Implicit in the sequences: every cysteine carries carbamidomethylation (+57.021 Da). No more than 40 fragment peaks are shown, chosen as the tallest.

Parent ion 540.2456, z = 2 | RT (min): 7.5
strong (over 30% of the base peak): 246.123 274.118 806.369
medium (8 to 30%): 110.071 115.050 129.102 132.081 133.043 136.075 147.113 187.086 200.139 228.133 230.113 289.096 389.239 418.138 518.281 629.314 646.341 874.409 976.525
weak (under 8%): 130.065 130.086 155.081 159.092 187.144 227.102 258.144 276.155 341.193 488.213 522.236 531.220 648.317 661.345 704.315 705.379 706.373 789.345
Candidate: SWCQELEK
Assignment confidence: 99%
PTMs: only the fixed ones
Chemical formula: C46H70N12O16S
Mass error: +1.2 ppm
Bond coverage: 6 of 7
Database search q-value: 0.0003
Order not shown by the fragments: S1-W2
Peak annotations: 129.102 -> y1-H2O | 130.086 -> y1-NH3 | 133.043 -> immonium C(cam) | 147.113 -> y1 | 159.092 -> immonium W | 246.123 -> a2 | 258.144 -> y2-H2O | 274.118 -> b2 | 276.155 -> y2 | 289.096 -> internal CQ | 389.239 -> y3 | 418.138 -> internal CQE | 488.213 -> y7-NH3(2+) | 518.281 -> y4 | 531.220 -> internal CQEL | 629.314 -> y5-NH3 | 646.341 -> y5 | 789.345 -> y6-NH3 | 806.369 -> y6

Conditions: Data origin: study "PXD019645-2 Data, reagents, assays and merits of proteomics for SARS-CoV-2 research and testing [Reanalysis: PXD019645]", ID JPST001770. Proteins were cut into peptides with trypsin. The data come from Orbitrap Fusion Lumos.